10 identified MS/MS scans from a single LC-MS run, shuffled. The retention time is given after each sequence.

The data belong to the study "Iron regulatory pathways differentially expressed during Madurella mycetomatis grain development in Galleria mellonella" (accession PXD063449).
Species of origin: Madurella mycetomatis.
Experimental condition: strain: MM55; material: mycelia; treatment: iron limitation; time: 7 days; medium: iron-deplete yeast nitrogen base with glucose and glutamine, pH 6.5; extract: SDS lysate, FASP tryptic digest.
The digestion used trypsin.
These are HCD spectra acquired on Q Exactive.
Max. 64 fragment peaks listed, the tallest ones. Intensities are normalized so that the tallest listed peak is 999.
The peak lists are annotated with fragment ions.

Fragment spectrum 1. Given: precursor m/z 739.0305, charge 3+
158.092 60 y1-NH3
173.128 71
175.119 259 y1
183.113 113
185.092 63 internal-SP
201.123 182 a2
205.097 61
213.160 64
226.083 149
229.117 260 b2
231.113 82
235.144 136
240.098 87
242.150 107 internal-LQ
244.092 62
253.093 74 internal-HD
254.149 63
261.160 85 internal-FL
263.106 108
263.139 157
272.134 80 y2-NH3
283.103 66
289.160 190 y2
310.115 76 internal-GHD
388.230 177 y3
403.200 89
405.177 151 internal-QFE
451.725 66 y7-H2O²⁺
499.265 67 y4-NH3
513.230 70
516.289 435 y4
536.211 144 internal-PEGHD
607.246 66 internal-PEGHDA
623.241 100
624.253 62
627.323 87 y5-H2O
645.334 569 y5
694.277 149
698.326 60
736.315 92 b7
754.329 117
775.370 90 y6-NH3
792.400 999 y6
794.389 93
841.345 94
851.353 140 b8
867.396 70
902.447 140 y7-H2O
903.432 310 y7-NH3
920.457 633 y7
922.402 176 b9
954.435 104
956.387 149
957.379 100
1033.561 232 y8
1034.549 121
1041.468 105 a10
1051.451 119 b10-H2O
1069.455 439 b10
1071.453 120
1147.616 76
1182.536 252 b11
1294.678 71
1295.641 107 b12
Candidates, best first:
1. IDSPEGHDAFLLQFEQVNR	very strong
Elution time: 61.4 minutes

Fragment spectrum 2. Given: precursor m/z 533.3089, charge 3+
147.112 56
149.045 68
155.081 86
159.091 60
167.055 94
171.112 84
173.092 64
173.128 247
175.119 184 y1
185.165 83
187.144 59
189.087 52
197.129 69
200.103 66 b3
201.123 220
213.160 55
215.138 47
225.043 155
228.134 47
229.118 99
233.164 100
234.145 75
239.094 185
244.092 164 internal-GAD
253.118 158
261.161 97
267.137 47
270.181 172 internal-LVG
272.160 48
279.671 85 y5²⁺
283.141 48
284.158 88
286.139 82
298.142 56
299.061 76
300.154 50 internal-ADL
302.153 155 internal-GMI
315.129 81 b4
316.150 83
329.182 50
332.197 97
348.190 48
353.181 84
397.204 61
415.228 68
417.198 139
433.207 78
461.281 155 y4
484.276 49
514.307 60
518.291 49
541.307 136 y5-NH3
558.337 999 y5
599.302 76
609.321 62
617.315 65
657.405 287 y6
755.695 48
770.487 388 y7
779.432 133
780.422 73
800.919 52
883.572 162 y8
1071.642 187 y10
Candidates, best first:
1. AGADLVGMILVPGTKR	very strong
Elution time: 59.0 minutes

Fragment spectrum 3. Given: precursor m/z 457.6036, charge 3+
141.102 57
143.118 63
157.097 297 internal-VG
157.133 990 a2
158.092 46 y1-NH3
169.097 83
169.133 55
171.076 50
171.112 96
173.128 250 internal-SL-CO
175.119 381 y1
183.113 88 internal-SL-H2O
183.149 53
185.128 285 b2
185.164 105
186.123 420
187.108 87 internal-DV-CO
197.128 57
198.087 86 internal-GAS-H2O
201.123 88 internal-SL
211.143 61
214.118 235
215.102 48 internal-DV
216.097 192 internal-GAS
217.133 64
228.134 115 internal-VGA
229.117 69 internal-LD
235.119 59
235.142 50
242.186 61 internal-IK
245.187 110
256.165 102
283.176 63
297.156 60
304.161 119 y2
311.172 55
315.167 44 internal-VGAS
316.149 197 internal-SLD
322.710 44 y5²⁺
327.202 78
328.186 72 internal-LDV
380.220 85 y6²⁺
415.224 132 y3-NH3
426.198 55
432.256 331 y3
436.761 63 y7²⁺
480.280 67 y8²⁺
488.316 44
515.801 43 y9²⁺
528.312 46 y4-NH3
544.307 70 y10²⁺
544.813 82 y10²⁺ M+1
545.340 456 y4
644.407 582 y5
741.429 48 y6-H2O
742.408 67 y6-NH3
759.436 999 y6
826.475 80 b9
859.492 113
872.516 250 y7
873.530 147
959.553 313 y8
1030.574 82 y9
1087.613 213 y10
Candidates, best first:
1. AIVGASLDVIKER	very strong
Elution time: 38.8 minutes

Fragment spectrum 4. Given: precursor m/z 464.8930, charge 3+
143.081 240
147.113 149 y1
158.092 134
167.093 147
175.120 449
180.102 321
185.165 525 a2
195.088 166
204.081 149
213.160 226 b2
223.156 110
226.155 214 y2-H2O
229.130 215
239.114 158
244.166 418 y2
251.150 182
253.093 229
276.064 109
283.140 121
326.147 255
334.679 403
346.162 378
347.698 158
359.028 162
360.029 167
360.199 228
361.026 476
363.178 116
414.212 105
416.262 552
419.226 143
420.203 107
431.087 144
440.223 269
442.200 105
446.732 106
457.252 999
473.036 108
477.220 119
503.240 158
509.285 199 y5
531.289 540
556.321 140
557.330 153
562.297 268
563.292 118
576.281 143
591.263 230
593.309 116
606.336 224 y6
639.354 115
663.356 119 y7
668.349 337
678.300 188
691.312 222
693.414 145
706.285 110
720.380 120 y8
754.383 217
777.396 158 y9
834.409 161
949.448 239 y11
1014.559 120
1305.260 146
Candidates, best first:
1. IVAC[+57.0215]DGGGGPAGHPK	very strong
Elution time: 18.4 minutes

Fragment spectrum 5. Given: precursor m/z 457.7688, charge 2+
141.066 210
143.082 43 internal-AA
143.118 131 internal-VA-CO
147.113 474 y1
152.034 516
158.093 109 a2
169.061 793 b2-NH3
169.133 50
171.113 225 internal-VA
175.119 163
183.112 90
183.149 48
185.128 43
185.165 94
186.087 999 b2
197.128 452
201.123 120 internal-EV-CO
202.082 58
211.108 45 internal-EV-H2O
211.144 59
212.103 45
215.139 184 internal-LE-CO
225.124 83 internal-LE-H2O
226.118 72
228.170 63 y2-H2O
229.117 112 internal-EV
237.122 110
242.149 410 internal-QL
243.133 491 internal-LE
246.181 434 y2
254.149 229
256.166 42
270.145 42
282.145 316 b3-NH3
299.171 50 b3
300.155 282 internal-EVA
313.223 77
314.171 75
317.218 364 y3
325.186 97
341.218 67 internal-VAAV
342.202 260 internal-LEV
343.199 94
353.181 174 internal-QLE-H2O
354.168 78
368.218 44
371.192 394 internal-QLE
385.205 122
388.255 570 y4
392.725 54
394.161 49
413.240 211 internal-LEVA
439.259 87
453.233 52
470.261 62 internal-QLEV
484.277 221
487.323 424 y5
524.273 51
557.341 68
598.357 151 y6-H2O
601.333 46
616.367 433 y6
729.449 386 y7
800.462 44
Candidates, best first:
1. GQLEVAAVK	very strong
Elution time: 24.3 minutes

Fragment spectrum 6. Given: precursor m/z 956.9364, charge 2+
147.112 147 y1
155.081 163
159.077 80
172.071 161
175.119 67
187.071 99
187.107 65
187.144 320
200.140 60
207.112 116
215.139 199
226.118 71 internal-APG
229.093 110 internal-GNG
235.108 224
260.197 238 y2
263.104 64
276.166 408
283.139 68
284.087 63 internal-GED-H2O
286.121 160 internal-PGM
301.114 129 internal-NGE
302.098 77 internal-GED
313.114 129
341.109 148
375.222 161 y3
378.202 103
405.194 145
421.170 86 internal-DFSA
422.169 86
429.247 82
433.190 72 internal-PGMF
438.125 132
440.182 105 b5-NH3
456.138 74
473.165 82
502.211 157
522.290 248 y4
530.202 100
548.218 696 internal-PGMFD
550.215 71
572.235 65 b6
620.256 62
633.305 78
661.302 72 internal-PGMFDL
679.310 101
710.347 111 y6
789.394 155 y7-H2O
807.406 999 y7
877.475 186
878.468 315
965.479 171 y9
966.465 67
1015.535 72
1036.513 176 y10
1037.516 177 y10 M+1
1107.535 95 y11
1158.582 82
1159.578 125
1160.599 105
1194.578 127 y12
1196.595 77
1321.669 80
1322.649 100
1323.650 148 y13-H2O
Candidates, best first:
1. VGNGEDFSAASAPGMFDLK	very strong
Elution time: 62.3 minutes

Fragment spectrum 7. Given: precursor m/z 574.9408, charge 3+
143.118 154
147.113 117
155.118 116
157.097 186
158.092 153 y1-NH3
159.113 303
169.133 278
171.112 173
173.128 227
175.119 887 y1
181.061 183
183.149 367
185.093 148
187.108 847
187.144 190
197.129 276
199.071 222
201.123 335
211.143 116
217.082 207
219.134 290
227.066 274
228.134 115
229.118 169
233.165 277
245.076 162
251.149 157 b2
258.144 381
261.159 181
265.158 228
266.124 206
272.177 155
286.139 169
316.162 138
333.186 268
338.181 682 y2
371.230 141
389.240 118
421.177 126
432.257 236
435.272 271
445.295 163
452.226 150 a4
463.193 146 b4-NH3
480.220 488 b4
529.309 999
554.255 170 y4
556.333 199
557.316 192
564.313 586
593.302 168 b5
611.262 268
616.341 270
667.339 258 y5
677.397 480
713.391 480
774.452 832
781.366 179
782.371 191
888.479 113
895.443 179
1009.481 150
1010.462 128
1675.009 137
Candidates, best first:
1. HLDNLNSDFLTDYR	very strong
Another precursor seems to contribute: DVGAHMLGLDPSPVTGR, 3+, precursor 574.63. Ions: y3 333.186, y4 432.257, y5 529.309, b6 611.262, y6 616.341, y7 713.391, b8 781.366, b10 1009.481
Elution time: 49.6 minutes

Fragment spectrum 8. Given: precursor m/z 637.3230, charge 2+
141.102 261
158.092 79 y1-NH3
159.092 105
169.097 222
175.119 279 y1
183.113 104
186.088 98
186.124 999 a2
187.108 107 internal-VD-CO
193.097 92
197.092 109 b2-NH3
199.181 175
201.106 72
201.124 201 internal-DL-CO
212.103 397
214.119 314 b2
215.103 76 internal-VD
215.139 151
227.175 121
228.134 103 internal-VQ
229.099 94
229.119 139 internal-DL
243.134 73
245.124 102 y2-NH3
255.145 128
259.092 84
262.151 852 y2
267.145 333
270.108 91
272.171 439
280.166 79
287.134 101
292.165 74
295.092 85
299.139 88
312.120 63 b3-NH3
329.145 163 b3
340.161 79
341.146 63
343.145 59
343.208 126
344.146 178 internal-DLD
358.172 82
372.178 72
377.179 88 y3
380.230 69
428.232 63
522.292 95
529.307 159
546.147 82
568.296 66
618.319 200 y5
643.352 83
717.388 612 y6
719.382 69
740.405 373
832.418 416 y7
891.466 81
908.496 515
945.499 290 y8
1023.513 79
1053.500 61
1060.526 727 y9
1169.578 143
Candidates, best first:
1. NVDLDVQLDSR	very strong
Elution time: 42.0 minutes

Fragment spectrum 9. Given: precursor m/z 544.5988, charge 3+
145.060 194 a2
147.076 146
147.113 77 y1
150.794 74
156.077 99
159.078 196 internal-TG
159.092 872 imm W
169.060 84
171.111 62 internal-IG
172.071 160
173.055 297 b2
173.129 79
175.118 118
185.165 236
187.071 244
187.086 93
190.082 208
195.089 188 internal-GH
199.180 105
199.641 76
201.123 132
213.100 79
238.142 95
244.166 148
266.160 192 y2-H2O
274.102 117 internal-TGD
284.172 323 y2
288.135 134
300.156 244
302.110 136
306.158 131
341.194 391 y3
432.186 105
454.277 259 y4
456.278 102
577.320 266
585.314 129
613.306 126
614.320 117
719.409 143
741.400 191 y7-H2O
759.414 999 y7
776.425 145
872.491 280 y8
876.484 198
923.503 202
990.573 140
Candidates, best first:
1. DGQTGDWIGTFLGHK	very strong
Elution time: 68.2 minutes

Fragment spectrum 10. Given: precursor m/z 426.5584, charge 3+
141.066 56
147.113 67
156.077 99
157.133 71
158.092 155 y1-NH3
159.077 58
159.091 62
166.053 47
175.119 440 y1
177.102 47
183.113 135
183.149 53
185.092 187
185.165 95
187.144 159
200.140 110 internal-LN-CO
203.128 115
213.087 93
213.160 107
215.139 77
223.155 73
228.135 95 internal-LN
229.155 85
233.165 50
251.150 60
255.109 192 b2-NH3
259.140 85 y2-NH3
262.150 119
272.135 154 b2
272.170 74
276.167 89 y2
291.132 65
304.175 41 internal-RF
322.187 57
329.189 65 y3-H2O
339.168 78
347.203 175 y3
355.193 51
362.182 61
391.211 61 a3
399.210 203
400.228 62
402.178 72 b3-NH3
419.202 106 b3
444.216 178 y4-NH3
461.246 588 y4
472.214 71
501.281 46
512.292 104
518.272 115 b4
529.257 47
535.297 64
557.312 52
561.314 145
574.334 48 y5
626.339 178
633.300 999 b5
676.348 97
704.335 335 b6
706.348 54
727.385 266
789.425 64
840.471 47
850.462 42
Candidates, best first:
1. DRFVDALNATR	very strong
Another precursor seems to contribute: DPLNLTNLHSR, 3+, precursor 427.23. Ions: b2 213.087, y2 262.150, y3 399.210, y4 512.292, y5 626.339, y6 727.385, y7 840.471
Elution time: 33.7 minutes